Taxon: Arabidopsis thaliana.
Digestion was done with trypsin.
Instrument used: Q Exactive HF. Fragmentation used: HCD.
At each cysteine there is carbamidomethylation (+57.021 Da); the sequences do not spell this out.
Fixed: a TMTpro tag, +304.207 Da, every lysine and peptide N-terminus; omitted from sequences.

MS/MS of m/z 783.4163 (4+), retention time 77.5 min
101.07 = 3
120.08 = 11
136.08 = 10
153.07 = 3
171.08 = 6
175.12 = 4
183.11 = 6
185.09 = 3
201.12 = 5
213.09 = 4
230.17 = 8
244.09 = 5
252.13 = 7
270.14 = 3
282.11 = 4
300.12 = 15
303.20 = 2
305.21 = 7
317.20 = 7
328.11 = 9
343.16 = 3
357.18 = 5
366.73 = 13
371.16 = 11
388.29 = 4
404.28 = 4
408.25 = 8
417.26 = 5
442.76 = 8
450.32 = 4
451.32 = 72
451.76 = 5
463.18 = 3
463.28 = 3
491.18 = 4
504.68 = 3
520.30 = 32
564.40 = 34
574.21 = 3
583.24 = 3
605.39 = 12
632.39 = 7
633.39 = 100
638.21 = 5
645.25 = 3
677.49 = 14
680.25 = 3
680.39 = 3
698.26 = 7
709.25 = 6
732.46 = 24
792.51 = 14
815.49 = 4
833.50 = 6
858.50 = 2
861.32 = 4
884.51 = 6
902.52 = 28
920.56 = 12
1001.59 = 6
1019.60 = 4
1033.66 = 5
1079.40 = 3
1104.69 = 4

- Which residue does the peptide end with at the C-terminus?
  Residue: lysine (K).

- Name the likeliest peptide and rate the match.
  GTGIVTSVPSDAPDDYM(ox)ALQDLIK, 0.99

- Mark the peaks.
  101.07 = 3 imm Q
120.08 = 11 none
136.08 = 10 imm Y
153.07 = 3 none
171.08 = 6 none
175.12 = 4 none
183.11 = 6 internal VT-18
185.09 = 3 internal PS
201.12 = 5 internal VT
213.09 = 4 internal PD
230.17 = 8 none
244.09 = 5 internal QD
252.13 = 7 none
270.14 = 3 none
282.11 = 4 internal PSD-18
300.12 = 15 internal PSD
303.20 = 2 none
305.21 = 7 tag ion
317.20 = 7 none
328.11 = 9 internal PDD
343.16 = 3 none
357.18 = 5 internal LQD
366.73 = 13 none
371.16 = 11 internal PSDA
388.29 = 4 none
404.28 = 4 none
408.25 = 8 none
417.26 = 5 none
442.76 = 8 none
450.32 = 4 none
451.32 = 72 y1
451.76 = 5 none
463.18 = 3 none
463.28 = 3 b2
491.18 = 4 internal PDDY
504.68 = 3 none
520.30 = 32 b3
564.40 = 34 y2
574.21 = 3 none
583.24 = 3 internal PSDAPD
605.39 = 12 a4
632.39 = 7 none
633.39 = 100 b4
638.21 = 5 internal PDDYM(ox)
645.25 = 3 none
677.49 = 14 y3
680.25 = 3 none
680.39 = 3 none
698.26 = 7 none
709.25 = 6 internal PDDYM(ox)A
732.46 = 24 b5
792.51 = 14 y4
815.49 = 4 b6-18
833.50 = 6 b6
858.50 = 2 none
861.32 = 4 none
884.51 = 6 none
902.52 = 28 b7-18
920.56 = 12 none
1001.59 = 6 b8-18
1019.60 = 4 b8
1033.66 = 5 y6
1079.40 = 3 none
1104.69 = 4 y7

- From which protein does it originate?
  Leucine--tRNA ligase, cytoplasmic (At1g09620, F4I116), residues 389 to 412 (other genes whose proteins hold it: 4).

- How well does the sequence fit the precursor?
  The error is -1.3 ppm relative to the theoretical m/z of 783.4173.